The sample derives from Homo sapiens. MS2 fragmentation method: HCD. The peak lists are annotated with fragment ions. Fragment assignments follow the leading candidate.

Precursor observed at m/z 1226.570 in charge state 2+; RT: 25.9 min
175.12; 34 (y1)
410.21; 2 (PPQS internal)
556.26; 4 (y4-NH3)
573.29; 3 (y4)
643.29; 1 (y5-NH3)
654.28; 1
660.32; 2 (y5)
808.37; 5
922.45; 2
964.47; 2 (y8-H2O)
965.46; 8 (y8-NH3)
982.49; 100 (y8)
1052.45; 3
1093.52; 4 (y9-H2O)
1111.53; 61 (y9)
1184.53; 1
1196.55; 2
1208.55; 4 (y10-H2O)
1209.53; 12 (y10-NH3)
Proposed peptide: GSQARHFWQQDEPPQSPWDR
Match confidence: high, 90%
PTMs: none
Elemental formula: C108H150N34O33
Calculated mass: 2451.1105 Da
Cleavages seen: 5 of 19
Source protein: Apolipoprotein A-I (APOA1, P02647)
Taxon: Homo sapiens